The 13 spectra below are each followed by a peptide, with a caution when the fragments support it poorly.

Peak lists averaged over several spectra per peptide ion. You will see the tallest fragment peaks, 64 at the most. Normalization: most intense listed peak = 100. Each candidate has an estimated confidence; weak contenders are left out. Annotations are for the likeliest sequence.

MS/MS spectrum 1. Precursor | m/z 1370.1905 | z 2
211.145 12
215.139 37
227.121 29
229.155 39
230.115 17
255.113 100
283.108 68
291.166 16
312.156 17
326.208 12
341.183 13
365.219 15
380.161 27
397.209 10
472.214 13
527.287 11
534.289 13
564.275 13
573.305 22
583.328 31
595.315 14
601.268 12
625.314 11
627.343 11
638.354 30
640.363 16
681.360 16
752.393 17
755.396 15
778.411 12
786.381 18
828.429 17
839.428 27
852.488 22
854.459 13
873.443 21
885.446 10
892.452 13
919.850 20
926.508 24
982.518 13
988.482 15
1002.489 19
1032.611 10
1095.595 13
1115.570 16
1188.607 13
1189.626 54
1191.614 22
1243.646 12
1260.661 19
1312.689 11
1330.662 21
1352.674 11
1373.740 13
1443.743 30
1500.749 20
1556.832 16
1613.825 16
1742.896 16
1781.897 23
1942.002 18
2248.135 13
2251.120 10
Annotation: {"291.166": "y3", "534.289": "y6", "681.360": "y7", "752.393": "y8", "839.428": "y9", "1002.489": "y10", "1115.570": "y11", "1243.646": "y12", "1330.662": "y13", "1443.743": "y14", "1556.832": "y15", "1742.896": "y16", "1942.002": "y18"}
Plausible peptides: {"LQNGGEAQAQWILSQLYSAFSGVSGK": "99%"}

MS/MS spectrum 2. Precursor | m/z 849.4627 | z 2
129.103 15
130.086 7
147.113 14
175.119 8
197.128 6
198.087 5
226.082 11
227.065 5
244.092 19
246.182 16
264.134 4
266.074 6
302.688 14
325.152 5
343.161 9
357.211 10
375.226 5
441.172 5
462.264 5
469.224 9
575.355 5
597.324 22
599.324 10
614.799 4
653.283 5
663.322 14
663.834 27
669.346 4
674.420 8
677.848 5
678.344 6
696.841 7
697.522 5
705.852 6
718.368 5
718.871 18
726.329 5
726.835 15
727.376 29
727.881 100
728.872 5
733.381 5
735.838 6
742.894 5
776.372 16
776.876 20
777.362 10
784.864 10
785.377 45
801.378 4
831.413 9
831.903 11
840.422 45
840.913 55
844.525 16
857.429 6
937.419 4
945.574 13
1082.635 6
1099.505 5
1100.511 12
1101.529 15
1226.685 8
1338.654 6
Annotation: {"175.119": "y1", "197.128": "b2-H2O", "462.264": "y4", "575.355": "y5", "674.420": "y6", "705.852": "b14^2", "733.381": "y14-H2O^2", "844.525": "y8", "945.574": "y9", "1082.635": "y10", "1226.685": "y12"}
Plausible peptides: {"LTEQGSHTGIVISSLR": "90%"}

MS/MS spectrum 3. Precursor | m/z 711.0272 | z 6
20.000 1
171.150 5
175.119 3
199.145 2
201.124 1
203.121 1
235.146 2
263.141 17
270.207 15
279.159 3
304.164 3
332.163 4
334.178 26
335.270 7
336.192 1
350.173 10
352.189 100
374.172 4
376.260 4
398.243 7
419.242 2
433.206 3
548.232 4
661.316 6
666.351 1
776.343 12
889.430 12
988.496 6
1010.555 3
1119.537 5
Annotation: {"175.119": "y1", "304.164": "y2", "433.206": "y3", "548.232": "y4", "661.316": "y5", "776.343": "y6", "889.430": "y7", "988.496": "y8", "1119.537": "y9"}
Plausible peptides: {"LVHVSEM(+15.99)DWTNKNIHPSKVVNVGDVVEVMVLDIDEER": "80%", "LVHVSEMDWTNKNIHPSKVVNVGDVVEVM(+15.99)VLDIDEER": "5%"}
Source protein: Small ribosomal subunit protein bS1 (rpsA, P0AG67)
Residues: 303-339
Organism: Escherichia coli

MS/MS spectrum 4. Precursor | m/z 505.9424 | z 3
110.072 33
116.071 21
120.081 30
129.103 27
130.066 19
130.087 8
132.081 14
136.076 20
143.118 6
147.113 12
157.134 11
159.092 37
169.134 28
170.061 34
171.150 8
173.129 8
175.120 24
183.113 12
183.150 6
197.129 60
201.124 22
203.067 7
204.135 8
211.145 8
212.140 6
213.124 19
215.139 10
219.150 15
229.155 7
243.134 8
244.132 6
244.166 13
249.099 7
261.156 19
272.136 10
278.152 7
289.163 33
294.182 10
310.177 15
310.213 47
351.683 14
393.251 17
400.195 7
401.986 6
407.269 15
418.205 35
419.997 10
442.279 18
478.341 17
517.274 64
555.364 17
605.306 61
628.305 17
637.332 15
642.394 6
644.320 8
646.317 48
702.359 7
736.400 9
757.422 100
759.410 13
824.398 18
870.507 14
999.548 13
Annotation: {"173.129": "internal-IS-CO", "175.120": "y1", "183.113": "internal-IS-H2O", "201.124": "internal-IS", "203.067": "internal-SD", "215.139": "internal-LE-CO", "243.134": "internal-LE", "272.136": "y2-NH3", "289.163": "y2", "400.195": "y3-H2O", "418.205": "y3", "442.279": "b4", "517.274": "y4", "555.364": "b5", "628.305": "y5-H2O", "642.394": "b6", "646.317": "y5", "757.422": "b7", "870.507": "b8", "999.548": "b9"}
Plausible peptides: {"LRTAISDLEVENR": "99%"}
Source protein: Valine--tRNA ligase (valS, P07118)
Residues: 179-191
Organism: Escherichia coli

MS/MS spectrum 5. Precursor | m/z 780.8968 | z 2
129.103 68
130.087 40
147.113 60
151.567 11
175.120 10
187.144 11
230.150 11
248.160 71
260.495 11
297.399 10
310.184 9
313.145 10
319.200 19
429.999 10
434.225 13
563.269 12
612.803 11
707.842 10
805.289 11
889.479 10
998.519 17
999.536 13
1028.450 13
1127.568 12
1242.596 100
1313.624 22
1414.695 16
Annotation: {"129.103": "y1-H2O", "130.087": "y1-NH3", "147.113": "y1", "187.144": "a2", "230.150": "y2-H2O", "248.160": "y2", "319.200": "y3", "434.225": "y4", "563.269": "y5", "612.803": "b11-H2O^2", "707.842": "b13^2", "998.519": "b9", "999.536": "b9 M+1", "1127.568": "b10", "1242.596": "b11", "1313.624": "b12", "1414.695": "b13"}
Plausible peptides: {"LTGIRVENDEDATK": "90%"}

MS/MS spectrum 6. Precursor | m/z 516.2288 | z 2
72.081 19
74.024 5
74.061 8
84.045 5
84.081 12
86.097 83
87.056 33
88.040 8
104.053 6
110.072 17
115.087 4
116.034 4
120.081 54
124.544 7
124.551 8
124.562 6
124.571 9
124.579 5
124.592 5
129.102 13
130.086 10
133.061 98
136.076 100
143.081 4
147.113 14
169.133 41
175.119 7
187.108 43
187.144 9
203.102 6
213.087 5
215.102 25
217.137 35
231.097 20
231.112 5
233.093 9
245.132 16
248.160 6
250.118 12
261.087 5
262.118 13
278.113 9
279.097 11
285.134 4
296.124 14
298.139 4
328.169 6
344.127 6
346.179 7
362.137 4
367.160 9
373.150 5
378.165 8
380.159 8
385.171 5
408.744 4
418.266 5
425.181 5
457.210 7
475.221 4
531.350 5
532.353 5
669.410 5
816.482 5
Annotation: {"74.061": "imm. T", "84.045": "imm. E-H2O", "86.097": "imm. L/I", "87.056": "imm. N", "104.053": "imm. M", "116.034": "y1-NH3", "120.081": "imm. F", "133.061": "y1", "136.076": "imm. Y", "203.102": "internal-TE-CO", "213.087": "internal-TE-H2O", "217.137": "a2", "231.097": "internal-TE", "233.093": "internal-MT", "245.132": "b2", "262.118": "internal-FN", "278.113": "y2-H2O", "279.097": "y2-NH3", "296.124": "y2", "328.169": "b3-H2O", "344.127": "internal-MTE-H2O", "346.179": "b3", "362.137": "internal-MTE", "378.165": "internal-TEF", "425.181": "internal-FNY", "457.210": "b4-H2O", "475.221": "b4"}
Plausible peptides: {"LMTEFNYN": "99%"}
Source protein: Large ribosomal subunit protein uL5 (rplE, P62399)
Residues: 16-23
Organism: Escherichia coli

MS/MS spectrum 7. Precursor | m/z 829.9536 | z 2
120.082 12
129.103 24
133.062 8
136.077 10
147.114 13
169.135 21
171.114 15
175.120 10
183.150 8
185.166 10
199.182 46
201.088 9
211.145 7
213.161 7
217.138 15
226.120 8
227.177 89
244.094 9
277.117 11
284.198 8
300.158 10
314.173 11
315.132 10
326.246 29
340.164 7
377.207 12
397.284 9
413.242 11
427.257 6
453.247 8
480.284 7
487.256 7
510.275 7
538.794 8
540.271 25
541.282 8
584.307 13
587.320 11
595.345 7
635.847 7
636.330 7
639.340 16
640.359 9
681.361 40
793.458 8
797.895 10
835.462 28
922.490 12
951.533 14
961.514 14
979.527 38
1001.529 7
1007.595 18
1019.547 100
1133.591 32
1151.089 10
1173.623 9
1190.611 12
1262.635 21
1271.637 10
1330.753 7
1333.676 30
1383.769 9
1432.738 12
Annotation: {"129.103": "y1-H2O", "136.077": "imm. Y", "147.114": "y1", "171.114": "internal-VA", "185.166": "internal-LV-CO", "199.182": "a2", "201.088": "internal-AE", "213.161": "internal-LV", "227.177": "b2", "244.094": "internal-EN", "284.198": "internal-LVA", "300.158": "internal-VAE", "315.132": "internal-AEN", "326.246": "b3", "377.207": "y3", "397.284": "b4", "413.242": "internal-LVAE", "480.284": "internal-PSPVV", "510.275": "y9^2", "540.271": "y4", "541.282": "y4 M+1", "639.340": "y5", "835.462": "y7", "922.490": "y8", "1001.529": "y9-H2O", "1019.547": "y9", "1133.591": "y10", "1262.635": "y11", "1333.676": "y12", "1383.769": "b13", "1432.738": "y13"}
Plausible peptides: {"LLVAENPSPVVYTEK": "99%"}

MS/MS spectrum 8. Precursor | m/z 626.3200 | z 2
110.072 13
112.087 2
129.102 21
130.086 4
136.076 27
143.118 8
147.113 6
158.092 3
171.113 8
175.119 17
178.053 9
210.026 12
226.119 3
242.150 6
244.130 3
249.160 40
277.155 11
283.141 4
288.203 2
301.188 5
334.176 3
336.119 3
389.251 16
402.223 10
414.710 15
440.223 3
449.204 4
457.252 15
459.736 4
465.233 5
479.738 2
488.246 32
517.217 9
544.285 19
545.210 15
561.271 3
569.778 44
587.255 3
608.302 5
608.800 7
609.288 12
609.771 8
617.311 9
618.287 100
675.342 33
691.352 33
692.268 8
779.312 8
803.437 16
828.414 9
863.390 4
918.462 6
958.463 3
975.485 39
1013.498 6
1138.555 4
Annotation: {"112.087": "imm. R-NH3", "136.076": "imm. Y", "158.092": "y1-NH3", "175.119": "y1", "244.130": "internal-DK", "249.160": "a2", "277.155": "b2", "288.203": "y2", "334.176": "b3", "336.119": "internal-YGD", "389.251": "y3", "402.223": "y7^2", "449.204": "b4", "459.736": "y8^2", "479.738": "y9-NH3^2", "488.246": "y9^2", "569.778": "y10^2", "617.311": "parent-H2O^2", "675.342": "y6", "803.437": "y7", "863.390": "b8", "918.462": "y8", "958.463": "y9-NH3", "975.485": "y9", "1138.555": "y10"}
Plausible peptides: {"LYGDKGNDTLR": "99%"}

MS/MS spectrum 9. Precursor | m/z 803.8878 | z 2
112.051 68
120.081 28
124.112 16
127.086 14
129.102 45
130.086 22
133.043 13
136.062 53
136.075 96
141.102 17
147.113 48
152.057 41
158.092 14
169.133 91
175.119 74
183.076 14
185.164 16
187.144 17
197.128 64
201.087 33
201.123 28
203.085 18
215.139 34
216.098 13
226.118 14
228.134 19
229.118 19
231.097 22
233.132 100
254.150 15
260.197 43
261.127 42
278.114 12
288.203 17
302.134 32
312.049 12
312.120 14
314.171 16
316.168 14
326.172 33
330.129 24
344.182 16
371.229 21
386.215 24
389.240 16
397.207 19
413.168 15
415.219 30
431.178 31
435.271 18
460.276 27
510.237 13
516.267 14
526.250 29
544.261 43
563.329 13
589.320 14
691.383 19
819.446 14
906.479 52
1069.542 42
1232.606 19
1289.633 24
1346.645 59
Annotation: {"120.081": "imm. F", "136.075": "imm. Y", "158.092": "y1-NH3", "175.119": "y1", "197.128": "b2-CH4SO", "228.134": "internal-LGG", "233.132": "a2", "254.150": "b3-CH4SO", "261.127": "b2", "278.114": "internal-GGY", "288.203": "y2", "435.271": "y3", "563.329": "y4", "691.383": "y5", "819.446": "y6", "906.479": "y7", "1069.542": "y8", "1232.606": "y9", "1289.633": "y10", "1346.645": "y11"}
Plausible peptides: {"M(+15.99)LGGYYSQQQFLR": "99%"}
Source protein: ECA polysaccharide chain length modulation protein (wzzE, P0AG00)
Residues: 68-80
Organism: Escherichia coli

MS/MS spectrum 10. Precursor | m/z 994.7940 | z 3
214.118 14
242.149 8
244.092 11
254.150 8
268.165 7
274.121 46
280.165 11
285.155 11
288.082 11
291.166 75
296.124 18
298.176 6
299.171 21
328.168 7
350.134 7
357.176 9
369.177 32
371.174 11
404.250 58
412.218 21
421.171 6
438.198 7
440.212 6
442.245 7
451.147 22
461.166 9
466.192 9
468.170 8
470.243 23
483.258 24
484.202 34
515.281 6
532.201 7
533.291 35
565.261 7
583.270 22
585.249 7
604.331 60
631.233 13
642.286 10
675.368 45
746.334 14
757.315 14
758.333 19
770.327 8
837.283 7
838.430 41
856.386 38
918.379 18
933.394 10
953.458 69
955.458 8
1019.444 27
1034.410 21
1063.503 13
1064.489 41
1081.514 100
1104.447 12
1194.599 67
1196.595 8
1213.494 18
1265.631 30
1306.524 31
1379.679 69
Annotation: {"214.118": "internal-VN", "242.149": "internal-LQ", "244.092": "internal-QD", "254.150": "internal-PVG", "268.165": "internal-APV", "274.121": "b3", "280.165": "internal-PTV-H2O", "285.155": "internal-VNA", "288.082": "internal-GDD", "291.166": "y3", "298.176": "internal-PTV", "299.171": "internal-NAL", "350.134": "internal-DYA", "357.176": "internal-LQD", "369.177": "internal-PVGD", "371.174": "b4", "404.250": "y4", "412.218": "internal-PTVN", "421.171": "internal-DYAA", "442.245": "a5", "451.147": "internal-YGDD", "470.243": "b5", "483.258": "internal-PTVNA", "484.202": "internal-PVGDD", "515.281": "y5-H2O", "533.291": "y5", "583.270": "internal-PVGDDV", "604.331": "y6", "642.286": "b7", "675.368": "y7", "757.315": "b8", "838.430": "y8", "856.386": "b9", "953.458": "y9", "1019.444": "b10", "1063.503": "y10-H2O", "1064.489": "y10-NH3", "1081.514": "y10", "1194.599": "y11", "1265.631": "y12", "1306.524": "b13", "1379.679": "y13"}
Plausible peptides: {"MAAPVGDDVYGDDPTVNALQDYAAELSGK": "99%"}
Source protein: Low specificity L-threonine aldolase (ltaE, P75823)
Residues: 21-49
Organism: Escherichia coli

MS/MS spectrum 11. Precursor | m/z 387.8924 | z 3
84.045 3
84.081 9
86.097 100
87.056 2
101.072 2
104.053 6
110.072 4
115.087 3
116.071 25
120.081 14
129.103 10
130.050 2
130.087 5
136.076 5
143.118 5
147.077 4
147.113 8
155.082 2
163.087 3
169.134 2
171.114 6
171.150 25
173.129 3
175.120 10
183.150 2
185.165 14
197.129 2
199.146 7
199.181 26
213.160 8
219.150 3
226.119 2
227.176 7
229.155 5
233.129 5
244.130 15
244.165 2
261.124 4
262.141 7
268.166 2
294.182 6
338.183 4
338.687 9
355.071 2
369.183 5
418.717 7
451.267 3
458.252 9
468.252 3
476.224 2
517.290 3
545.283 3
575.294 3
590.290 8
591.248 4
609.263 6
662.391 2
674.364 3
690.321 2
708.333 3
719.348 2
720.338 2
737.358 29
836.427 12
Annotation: {"84.081": "imm. K-NH3", "86.097": "imm. L/I", "120.081": "imm. F", "129.103": "y1-H2O", "130.087": "y1-NH3", "147.113": "y1", "171.150": "internal-VV-CO", "185.165": "internal-LV-CO", "199.146": "internal-VV", "199.181": "a2", "213.160": "internal-LV", "227.176": "b2", "244.130": "y2-H2O", "262.141": "y2", "369.183": "y6^2", "418.717": "y7^2", "468.252": "y8^2", "476.224": "internal-FGRD", "590.290": "y5", "719.348": "y6-H2O", "720.338": "y6-NH3", "737.358": "y6", "836.427": "y7"}
Plausible peptides: {"LLVVFGRDDK": "99%"}
Source protein: Cyclic di-GMP-binding protein (bcsB, P37652)
Residues: 314-323
Organism: Escherichia coli

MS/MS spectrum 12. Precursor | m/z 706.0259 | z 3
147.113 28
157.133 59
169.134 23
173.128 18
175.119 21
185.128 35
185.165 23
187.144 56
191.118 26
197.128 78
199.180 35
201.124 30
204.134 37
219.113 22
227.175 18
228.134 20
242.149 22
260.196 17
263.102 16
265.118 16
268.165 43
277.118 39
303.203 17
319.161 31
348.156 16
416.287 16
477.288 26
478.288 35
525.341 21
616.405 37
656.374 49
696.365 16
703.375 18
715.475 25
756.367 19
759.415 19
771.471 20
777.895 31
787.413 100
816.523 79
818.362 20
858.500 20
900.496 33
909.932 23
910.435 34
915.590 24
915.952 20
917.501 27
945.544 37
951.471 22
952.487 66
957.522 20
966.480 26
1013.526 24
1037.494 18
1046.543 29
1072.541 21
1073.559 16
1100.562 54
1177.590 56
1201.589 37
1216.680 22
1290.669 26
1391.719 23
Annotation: {"147.113": "y1", "187.144": "a2", "197.128": "b2-H2O", "204.134": "y2", "268.165": "b3-H2O", "319.161": "y3", "348.156": "internal-AFE", "696.365": "y12^2", "703.375": "y6", "777.895": "y13^2", "915.952": "y15^2", "917.501": "y8", "951.471": "y16^2", "1046.543": "y9", "1177.590": "y10", "1290.669": "y11", "1391.719": "y12"}
Plausible peptides: {"LTAFEYTIMETLIRN(+0.98)N(+0.98)GK": "99%"}
Source protein: Transcriptional regulatory protein PhoP (phoP, P23836)
Residues: 150-167
Organism: Escherichia coli

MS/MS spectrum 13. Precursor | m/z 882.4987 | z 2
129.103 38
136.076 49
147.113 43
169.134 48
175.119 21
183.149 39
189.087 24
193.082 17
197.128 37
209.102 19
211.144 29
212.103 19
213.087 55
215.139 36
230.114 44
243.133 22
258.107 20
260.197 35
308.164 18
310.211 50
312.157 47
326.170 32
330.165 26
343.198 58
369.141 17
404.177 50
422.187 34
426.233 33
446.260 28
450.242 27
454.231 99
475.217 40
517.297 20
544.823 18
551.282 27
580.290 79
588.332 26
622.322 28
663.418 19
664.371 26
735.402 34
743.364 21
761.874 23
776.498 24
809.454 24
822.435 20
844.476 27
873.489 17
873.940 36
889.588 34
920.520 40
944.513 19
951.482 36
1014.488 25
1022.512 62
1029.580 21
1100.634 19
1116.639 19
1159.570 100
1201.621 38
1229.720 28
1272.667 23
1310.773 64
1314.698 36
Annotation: {"183.149": "a2", "193.082": "y2", "211.144": "b2", "310.211": "internal-PVL", "326.170": "b3", "343.198": "internal-IQT", "404.177": "y4-H2O", "422.187": "y4", "426.233": "a4", "454.231": "b4", "551.282": "b5", "622.322": "internal-PDQPLA", "664.371": "b6", "735.402": "b7", "844.476": "y8", "873.489": "parent-H2O^2", "920.520": "b9", "1100.634": "y11", "1116.639": "b11", "1229.720": "b12", "1310.773": "y13"}
Plausible peptides: {"LPDQPLAGKPVLIQTSS": "99%"}
Source protein: Quinone reductase (chrR, P0AGE6)
Residues: 101-117
Organism: Escherichia coli

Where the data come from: The biological source of the sample is Escherichia coli. MS2 fragmentation method: HCD.